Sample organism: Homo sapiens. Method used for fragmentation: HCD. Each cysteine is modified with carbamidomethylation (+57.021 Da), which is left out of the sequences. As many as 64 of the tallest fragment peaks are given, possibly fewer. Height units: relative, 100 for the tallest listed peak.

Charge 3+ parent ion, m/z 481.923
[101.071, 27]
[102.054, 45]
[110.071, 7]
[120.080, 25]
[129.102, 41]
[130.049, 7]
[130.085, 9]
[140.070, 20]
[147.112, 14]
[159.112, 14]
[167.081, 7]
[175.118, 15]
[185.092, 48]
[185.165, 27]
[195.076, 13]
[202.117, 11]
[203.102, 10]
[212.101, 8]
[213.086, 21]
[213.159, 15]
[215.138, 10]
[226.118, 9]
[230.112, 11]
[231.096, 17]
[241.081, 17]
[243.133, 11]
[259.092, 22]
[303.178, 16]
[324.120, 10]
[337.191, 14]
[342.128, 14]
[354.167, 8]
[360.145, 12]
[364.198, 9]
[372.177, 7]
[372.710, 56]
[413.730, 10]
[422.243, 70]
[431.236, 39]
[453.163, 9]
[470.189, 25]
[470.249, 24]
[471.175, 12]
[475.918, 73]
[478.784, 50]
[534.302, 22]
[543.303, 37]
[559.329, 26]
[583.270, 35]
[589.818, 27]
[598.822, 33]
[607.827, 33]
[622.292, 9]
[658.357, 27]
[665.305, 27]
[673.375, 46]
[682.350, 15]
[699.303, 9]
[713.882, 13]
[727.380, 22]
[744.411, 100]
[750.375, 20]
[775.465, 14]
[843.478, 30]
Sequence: QTEELVANKQQR (very high)
Modified residues: none
Chemical formula: C59H102N20O22
Matched intensity: 74%
Backbone bonds with an ion: 11 of 11
Source protein: Semenogelin-1 (SEMG1, P04279)
Measured neutral mass: 1442.747 Da
Order taken from the database: none
Peaks accounted for:
175.118  y1
303.178  y2
431.236  y3
559.329  y4
673.375  y5
337.191  y5^2+
744.411  y6
372.710  y6^2+
843.478  y7
422.243  y7^2+
478.784  y8^2+
543.303  y9^2+
607.827  y10^2+
658.357  y11^2+
230.112  b2
727.380  y6-NH3
364.198  y6-NH3^2+
413.730  y7-NH3^2+
534.302  y9-H2O^2+
598.822  y10-H2O^2+
212.101  b2-H2O
213.086  b2-NH3
342.128  b3-NH3
470.189  b4-H2O
471.175  b4-NH3
583.270  b5-H2O
682.350  b6-H2O
101.071  a1
202.117  a2
475.918  prec-H2O^3+
185.165  LV-CO internal
203.102  TE-CO internal
213.159  LV internal
215.138  EL-CO internal
231.096  TE internal
241.081  EE-H2O internal
243.133  EL internal
259.092  EE internal
354.167  EEL-H2O internal
372.177  EEL internal
102.054  immonium E